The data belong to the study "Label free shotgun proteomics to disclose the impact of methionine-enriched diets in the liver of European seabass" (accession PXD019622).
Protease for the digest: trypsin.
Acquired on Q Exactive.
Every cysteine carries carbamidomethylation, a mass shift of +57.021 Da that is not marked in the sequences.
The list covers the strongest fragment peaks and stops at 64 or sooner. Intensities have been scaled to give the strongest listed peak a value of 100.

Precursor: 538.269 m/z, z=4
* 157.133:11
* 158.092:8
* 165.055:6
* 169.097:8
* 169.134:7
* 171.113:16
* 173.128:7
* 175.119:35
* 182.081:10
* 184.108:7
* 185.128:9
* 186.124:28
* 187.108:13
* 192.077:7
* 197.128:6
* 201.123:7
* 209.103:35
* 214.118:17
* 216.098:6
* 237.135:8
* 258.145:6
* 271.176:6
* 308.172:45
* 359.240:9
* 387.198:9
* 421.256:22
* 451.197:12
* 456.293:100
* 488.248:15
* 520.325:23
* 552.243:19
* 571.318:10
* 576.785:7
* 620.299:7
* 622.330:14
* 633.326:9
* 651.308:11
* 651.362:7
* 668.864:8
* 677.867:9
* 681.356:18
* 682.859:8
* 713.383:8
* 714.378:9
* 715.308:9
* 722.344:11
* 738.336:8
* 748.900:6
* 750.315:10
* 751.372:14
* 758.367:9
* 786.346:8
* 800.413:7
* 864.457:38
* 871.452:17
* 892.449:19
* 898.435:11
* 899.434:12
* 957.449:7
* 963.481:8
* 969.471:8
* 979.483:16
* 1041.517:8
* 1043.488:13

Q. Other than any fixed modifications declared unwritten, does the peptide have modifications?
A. Yes, it has oxidation on M18.

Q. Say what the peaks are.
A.
- 175.119: y1
- 451.197: y3
- 552.243: y4
- 715.308: y5
- 786.346: y6
- 899.434: y7
- 1043.488: y9
- 171.113: b2
- 758.367: b8
- 871.452: b9
- 682.859: b14++
- 158.092: y1-NH3
- 387.198: y3-CH4SO
- 488.248: y4-CH4SO
- 651.308: y5-CH4SO
- 722.344: y6-CH4SO
- 892.449: y8-CH4SO
- 979.483: y9-CH4SO
- 216.098: int GAS
- 258.145: int SGL

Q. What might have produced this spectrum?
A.
#1 VAGASEKDIVHSGLAYTM[Oxidation]ER | 0.99
Apparently also in the isolation window: AHVIVMAATNRPNSIDPALR, 4+, precursor 537.29. Ions: b2 209.103, b3 308.172, y3 359.240, b4 421.256, y4 456.293, b5 520.325, y5 571.318, b6 651.362